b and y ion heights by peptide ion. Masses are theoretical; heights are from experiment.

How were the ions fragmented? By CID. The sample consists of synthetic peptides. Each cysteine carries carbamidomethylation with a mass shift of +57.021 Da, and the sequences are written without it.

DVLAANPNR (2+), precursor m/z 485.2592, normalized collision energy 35
175.119 700 y1 | 215.103 3798 b2
250.632 200 y4++ | 286.151 200 y5++
289.162 500 y2 | 328.187 4499 b3
378.212 9999 y7++ | 386.215 6401 y3
399.224 5400 b4 | 427.746 800 y8++
470.261 7201 b5 | 500.258 6601 y4
571.295 8998 y5 | 584.304 3200 b6
642.332 8197 y6 | 681.357 300 b7
755.416 5800 y7 | 795.400 200 b8

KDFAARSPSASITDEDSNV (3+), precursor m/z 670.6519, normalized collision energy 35
232.129 200 y2 | 319.161 100 y3
480.749 100 b9++ | 516.267 500 b10++
533.272 100 b5 | 559.783 500 b11++
563.231 200 y5 | 616.325 2900 b12++
724.362 1200 b14++ | 774.860 200 y15++
779.305 400 y7 | 788.884 1800 b15++
846.397 2600 b16++ | 883.913 100 y17++
889.913 3798 b17++ | 892.389 200 y8
941.427 200 y18++ | 946.935 9999 b18++

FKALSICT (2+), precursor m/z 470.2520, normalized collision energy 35
274.166 300 b5++ | 276.171 2500 b2
280.096 7299 y2 | 330.708 100 b6++
347.208 300 b3 | 393.180 1400 y3
396.718 2199 y7++ | 410.723 4599 b7++
460.292 9999 b4 | 480.212 3200 y4
547.324 1600 b5 | 593.296 400 y5
660.408 5698 b6 | 664.333 3100 y6
792.428 200 y7 | 820.439 4399 b7

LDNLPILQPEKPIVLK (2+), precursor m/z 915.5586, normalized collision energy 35
343.161 900 b3 | 359.265 400 y3
456.245 500 b4 | 472.349 200 y4
526.329 100 y9++ | 553.298 400 b5
569.402 1999 y5 | 582.871 500 y10++
631.361 600 b11++ | 639.413 300 y11++
666.382 800 b6 | 679.888 900 b12++
687.940 7900 y12++ | 697.497 2199 y6
736.430 300 b13++ | 744.482 1500 y13++
779.466 1899 b7 | 785.964 600 b14++
801.503 4199 y14++ | 826.540 700 y7
842.506 900 b15++ | 859.017 1200 y15++
907.525 3100 b8 | 923.592 8197 y8
1004.578 200 b9 | 1051.651 2400 y9
1133.620 900 b10 | 1164.735 3601 y10
1261.715 600 b11 | 1277.819 1000 y11
1358.768 200 b12 | 1374.872 9999 y12
1471.852 500 b13 | 1487.956 200 y13
1570.920 1500 b14 | 1684.004 900 b15

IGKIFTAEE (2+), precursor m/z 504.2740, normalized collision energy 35
148.060 1200 y1 | 171.113 400 b2
277.103 1700 y2 | 299.208 1700 b3
330.708 300 b6++ | 348.140 1400 y3
366.226 200 b7++ | 412.292 2700 b4
419.221 700 y7++ | 430.747 1999 b8++
447.732 700 y8++ | 449.188 4599 y4
559.360 6801 b5 | 596.256 2600 y5
660.408 2900 b6 | 709.340 1800 y6
731.445 5600 b7 | 837.435 1700 y7
860.488 9999 b8 | 894.457 3100 y8

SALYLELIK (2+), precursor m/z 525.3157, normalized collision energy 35
159.076 900 b2 | 260.197 500 y2
272.160 2400 b3 | 373.281 700 y3
389.739 600 y6++ | 435.224 2400 b4
446.281 8700 y7++ | 481.800 500 y8++
502.324 2500 y4 | 548.308 1000 b5
615.408 6098 y5 | 677.350 500 b6
778.471 9999 y6 | 790.435 1100 b7
891.555 7597 y7 | 903.519 2199 b8

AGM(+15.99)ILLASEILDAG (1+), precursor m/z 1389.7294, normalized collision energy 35
615.353 200 b6 | 686.391 600 b7
773.423 200 b8 | 902.465 1000 b9
1015.549 2900 b10 | 1128.633 2199 b11
1243.660 2700 b12 | 1314.697 9999 b13

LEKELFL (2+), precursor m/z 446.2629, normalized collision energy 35
132.102 869 y1 | 243.134 4346 b2
279.170 3041 y2 | 371.229 1304 b3
380.716 4780 b6++ | 389.721 6082 y6++
392.254 869 y3 | 500.271 1738 b4
613.356 3912 b5 | 649.392 9999 y5
760.424 8258 b6 | 778.435 2173 y6